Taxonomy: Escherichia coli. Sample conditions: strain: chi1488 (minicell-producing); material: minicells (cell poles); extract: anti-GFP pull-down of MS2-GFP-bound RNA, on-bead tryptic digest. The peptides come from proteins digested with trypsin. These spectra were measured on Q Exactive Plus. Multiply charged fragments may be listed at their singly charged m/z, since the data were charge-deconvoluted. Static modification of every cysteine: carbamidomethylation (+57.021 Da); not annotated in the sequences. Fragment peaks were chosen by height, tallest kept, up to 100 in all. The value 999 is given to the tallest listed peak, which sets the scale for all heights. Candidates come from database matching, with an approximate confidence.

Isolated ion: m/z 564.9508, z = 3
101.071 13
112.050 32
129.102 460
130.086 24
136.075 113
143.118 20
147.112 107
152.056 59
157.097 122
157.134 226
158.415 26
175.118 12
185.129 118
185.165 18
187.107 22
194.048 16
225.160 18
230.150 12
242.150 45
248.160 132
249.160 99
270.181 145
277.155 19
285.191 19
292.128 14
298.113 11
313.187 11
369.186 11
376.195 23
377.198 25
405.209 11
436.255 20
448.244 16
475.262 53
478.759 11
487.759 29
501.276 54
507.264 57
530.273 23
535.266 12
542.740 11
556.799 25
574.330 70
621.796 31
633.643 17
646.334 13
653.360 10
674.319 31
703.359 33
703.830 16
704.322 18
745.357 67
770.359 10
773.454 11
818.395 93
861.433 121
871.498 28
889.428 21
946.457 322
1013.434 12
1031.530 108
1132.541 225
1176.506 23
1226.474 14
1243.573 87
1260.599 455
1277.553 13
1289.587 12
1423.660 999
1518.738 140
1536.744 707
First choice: GVIYQGREPNMAETK
Assignment confidence: 99%
Mods: none
Calculated monoisotopic mass: 1691.8301 Da
Mass error: +0.3 ppm
Bonds covered: 8 of 14
Protein match: NADP-dependent malic enzyme (maeB, P76558)
Position in protein: 223-237
Organism: Escherichia coli
Observed mass: 1691.831 Da
What each peak is:
- imm(Q), 101.071
- a2, 129.102
- y1-NH3, 130.086
- imm(Y), 136.075
- y1, 147.112
- b2, 157.097
- y2-H2O, 230.150
- y2, 248.160
- int. IY-CO, 249.160
- b3, 270.181
- int. IY, 277.155
- int. YQ, 292.128
- y3, 377.198
- y4, 448.244
- y11-H2O²⁺, 621.796
- y10, 1132.541
- y11-NH3, 1243.573
- y11, 1260.599
- y12, 1423.660
- y13-H2O, 1518.738
- y13, 1536.744